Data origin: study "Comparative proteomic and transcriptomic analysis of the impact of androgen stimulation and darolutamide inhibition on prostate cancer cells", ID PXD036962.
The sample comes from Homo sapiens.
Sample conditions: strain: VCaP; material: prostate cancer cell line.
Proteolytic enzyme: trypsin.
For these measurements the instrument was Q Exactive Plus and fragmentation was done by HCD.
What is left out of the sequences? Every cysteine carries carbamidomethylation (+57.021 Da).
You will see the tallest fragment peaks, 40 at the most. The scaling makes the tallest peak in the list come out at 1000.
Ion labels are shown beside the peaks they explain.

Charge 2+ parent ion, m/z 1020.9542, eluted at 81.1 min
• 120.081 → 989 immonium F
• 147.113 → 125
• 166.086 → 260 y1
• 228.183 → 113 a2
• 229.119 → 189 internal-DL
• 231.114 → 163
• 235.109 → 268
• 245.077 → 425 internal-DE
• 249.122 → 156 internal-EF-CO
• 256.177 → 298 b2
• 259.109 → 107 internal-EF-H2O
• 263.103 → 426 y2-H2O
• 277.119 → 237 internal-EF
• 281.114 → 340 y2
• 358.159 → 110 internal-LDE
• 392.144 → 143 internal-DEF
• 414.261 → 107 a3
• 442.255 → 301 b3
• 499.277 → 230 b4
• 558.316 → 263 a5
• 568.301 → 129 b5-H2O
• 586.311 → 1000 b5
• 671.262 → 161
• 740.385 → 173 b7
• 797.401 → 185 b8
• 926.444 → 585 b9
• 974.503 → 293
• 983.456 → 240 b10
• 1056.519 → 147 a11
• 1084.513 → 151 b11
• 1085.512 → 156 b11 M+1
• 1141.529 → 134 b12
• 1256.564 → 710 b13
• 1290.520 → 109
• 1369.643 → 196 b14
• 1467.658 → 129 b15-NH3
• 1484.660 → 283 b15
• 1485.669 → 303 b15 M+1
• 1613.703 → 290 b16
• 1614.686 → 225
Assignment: RVWGSPGGEGTGDLDEFDF
ID confidence: secure, 99%
Modified residues: none; Elemental formula: C90H125N23O32; Error: +3.8 ppm; Share of listed intensity explained: 88%; Residues whose order the peaks leave open: R1-V2, P6-G7